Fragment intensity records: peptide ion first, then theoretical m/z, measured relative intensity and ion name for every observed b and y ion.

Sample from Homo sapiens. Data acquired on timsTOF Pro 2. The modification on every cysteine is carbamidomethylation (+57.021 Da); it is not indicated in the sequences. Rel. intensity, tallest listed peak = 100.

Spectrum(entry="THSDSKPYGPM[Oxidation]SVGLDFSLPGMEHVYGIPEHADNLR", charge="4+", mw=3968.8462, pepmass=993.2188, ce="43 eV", Mz=np.array([259.140, 441.173, 652.782, 656.300, 692.354, 702.317, 730.827, 760.884, 854.411, 951.464, 961.933, 967.963, 1121.570, 1284.121, 1284.633]), RelativeIntensity=np.array([58.64, 37.06, 97.41, 24.13, 100.00, 80.18, 7.76, 17.24, 18.97, 54.30, 92.24, 57.76, 32.76, 34.47, 67.24]), ion=["y4++", "b4", "b12++", "b6", "y12++", "b13++", "b14++", "y13++", "y7", "y8", "b18++", "y17++", "y10", "y23++", "y11"])

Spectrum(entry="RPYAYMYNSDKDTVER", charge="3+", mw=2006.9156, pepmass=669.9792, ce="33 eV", Mz=np.array([417.224, 488.262, 504.278, 613.786, 619.305, 651.325, 747.400, 752.830, 782.365, 862.427, 917.409, 926.415, 945.429, 949.458, 1059.472, 1063.501, 1146.504, 1261.531]), RelativeIntensity=np.array([59.81, 74.51, 93.12, 97.07, 97.07, 40.19, 42.16, 92.14, 50.00, 100.00, 96.09, 96.09, 50.98, 35.30, 10.78, 67.63, 67.63, 41.19]), ion=["b3", "b4", "y4", "y10++", "y5", "b5", "y6", "b12++", "b6", "y7", "b15++", "y15++", "b7", "y8", "b8", "y9", "b9", "b10"])

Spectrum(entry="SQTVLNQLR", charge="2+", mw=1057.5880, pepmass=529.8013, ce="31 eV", Mz=np.array([216.098, 317.146, 416.262, 530.305, 643.389, 742.457, 843.505, 884.484, 971.563]), RelativeIntensity=np.array([53.66, 36.06, 78.96, 32.18, 66.94, 51.95, 100.00, 23.18, 33.91]), ion=["b2", "b3", "y3", "y4", "y5", "y6", "y7", "b8", "y8"])

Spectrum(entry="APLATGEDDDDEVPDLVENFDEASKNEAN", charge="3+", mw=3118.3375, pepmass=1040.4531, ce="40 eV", Mz=np.array([282.181, 353.218, 447.183, 454.266, 575.278, 619.768, 640.330, 662.310, 684.289, 733.348, 733.823, 755.357, 862.390, 870.384, 896.405, 945.939, 977.417, 985.411, 1100.438, 1124.485, 1125.488, 1229.480, 1238.528, 1328.549, 1367.571, 1394.109, 1458.631, 1466.639, 1540.629]), RelativeIntensity=np.array([59.77, 50.29, 39.06, 60.35, 20.72, 100.00, 53.86, 65.09, 80.47, 55.03, 49.12, 24.85, 94.68, 42.60, 58.59, 48.51, 75.15, 34.91, 36.08, 29.59, 40.82, 24.85, 52.69, 37.87, 32.54, 37.28, 43.19, 23.07, 30.76]), ion=["b3", "b4", "y4", "b5", "y5", "y11++", "b7", "y6", "y12++", "y7", "y13++", "b8", "y8", "b9", "y16++", "y17++", "y9", "b10", "b11", "y10", "y20++", "b12", "y11", "b13", "y12", "b26++", "b27++", "y13", "b15"])

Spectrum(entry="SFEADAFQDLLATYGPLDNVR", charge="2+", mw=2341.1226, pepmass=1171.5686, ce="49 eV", Mz=np.array([621.251, 713.394, 768.320, 770.416, 933.479, 1011.405, 1034.526, 1105.564, 1124.490, 1218.648, 1237.573, 1331.732]), RelativeIntensity=np.array([40.77, 57.71, 33.84, 100.00, 16.15, 38.45, 17.69, 39.23, 39.23, 54.64, 46.14, 36.91]), ion=["b6", "y6", "b7", "y7", "y8", "b9", "y9", "y10", "b10", "y11", "b11", "y12"])

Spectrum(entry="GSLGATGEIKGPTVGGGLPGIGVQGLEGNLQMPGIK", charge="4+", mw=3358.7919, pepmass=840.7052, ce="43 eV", Mz=np.array([317.218, 337.189, 386.203, 414.271, 543.784, 545.312, 634.846, 663.357, 673.370, 692.866, 720.378, 770.911, 776.920, 786.399, 786.454, 827.453, 853.957, 900.497, 904.490, 910.499, 957.519, 971.516, 989.543, 1068.568, 1086.561, 1096.099, 1169.616, 1199.645, 1256.667, 1268.684, 1325.706, 1552.833]), RelativeIntensity=np.array([84.91, 95.21, 72.22, 57.13, 73.83, 62.70, 98.39, 93.65, 65.87, 77.78, 33.33, 82.52, 100.00, 42.07, 71.44, 39.67, 90.48, 35.72, 72.22, 61.13, 93.65, 47.61, 67.48, 26.20, 55.57, 73.00, 62.70, 77.00, 19.04, 38.09, 30.15, 42.07]), ion=["y3", "y6++", "b5", "y4", "y10++", "y5", "b14++", "b15++", "y6", "y13++", "b17++", "y15++", "b18++", "b9", "y7", "y16++", "b20++", "y8", "y18++", "b21++", "y9", "b11", "y20++", "b12", "y10", "y23++", "b13", "y11", "y12", "b14", "b15", "b18"])

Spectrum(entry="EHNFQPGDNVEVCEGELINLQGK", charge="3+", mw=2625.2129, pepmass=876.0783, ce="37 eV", Mz=np.array([381.152, 520.215, 528.220, 550.801, 559.320, 569.749, 634.271, 656.279, 672.404, 683.805, 785.488, 925.380, 971.552, 977.915, 985.978, 1034.458, 1039.423, 1100.595, 1138.491, 1260.625, 1267.534, 1359.694, 1366.602]), RelativeIntensity=np.array([71.09, 76.32, 47.41, 67.43, 6.67, 13.33, 46.66, 77.05, 57.76, 57.03, 51.86, 36.30, 22.96, 54.83, 61.47, 8.89, 100.00, 35.55, 45.92, 25.93, 42.97, 42.21, 31.10]), ion=["b3", "b9++", "b4", "y10++", "y5", "b10++", "b11++", "b5", "y6", "b12++", "y7", "b8", "y9", "b17++", "y18++", "b18++", "b9", "y10", "b10", "y11", "b11", "y12", "b12"])

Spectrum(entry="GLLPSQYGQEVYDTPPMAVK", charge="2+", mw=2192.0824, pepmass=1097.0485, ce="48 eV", Mz=np.array([468.282, 545.312, 596.340, 642.364, 743.412, 759.404, 816.425, 858.439, 944.484, 1021.502, 1073.526, 1120.571, 1172.595, 1249.613, 1434.693, 1551.733]), RelativeIntensity=np.array([48.51, 10.50, 29.00, 47.00, 27.49, 100.00, 28.49, 34.01, 22.00, 44.51, 41.99, 30.49, 18.99, 44.51, 24.00, 24.50]), ion=["b5", "y5", "b6", "y6", "y7", "b7", "b8", "y8", "b9", "y9", "b10", "y10", "b11", "y11", "y13", "b14"])

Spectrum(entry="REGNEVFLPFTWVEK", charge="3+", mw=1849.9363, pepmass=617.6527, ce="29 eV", Mz=np.array([416.701, 473.243, 583.816, 586.258, 685.326, 832.395, 906.472, 1019.556]), RelativeIntensity=np.array([80.18, 76.56, 100.00, 72.07, 55.86, 63.96, 69.38, 45.04]), ion=["b7++", "b8++", "y9++", "b5", "b6", "b7", "y7", "y8"])